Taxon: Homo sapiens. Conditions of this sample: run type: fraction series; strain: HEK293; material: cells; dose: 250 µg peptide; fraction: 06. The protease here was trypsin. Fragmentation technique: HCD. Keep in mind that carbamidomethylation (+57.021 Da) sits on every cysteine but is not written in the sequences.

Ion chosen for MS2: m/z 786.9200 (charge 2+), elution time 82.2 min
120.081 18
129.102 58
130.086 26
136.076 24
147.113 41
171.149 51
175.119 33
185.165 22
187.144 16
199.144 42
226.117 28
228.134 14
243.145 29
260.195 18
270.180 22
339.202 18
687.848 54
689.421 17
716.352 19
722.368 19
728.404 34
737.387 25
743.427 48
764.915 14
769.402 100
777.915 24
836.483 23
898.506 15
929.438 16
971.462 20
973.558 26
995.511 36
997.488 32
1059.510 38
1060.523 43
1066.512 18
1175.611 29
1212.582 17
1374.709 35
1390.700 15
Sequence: VVAQDSHFSIQTIK (99%)
PTMs: none | Formula: C70H113N19O22 | Calculated monoisotopic mass: 1571.8308 Da | Explained intensity: 48% | Bonds covered: 11 of 13 | Protein match: RB1-inducible coiled-coil protein 1 (RB1CC1, Q8TDY2) | Residues: 803-816 | Species: Homo sapiens | Precursor neutral mass: 1571.825 Da | Stretches of unproven order: D5-S6, I10-Q11
Annotation:
- 120.081: imm(F)
- 129.102: y1-H2O
- 130.086: y1-NH3
- 147.113: y1
- 171.149: a2
- 199.144: b2
- 260.195: y2
- 270.180: b3
- 687.848: y12++
- 689.421: y6
- 737.387: y13++
- 777.915: prec-H2O++
- 836.483: y7
- 971.462: b9
- 973.558: y8
- 1066.512: b10-H2O
- 1175.611: y10
- 1212.582: b11
- 1374.709: y12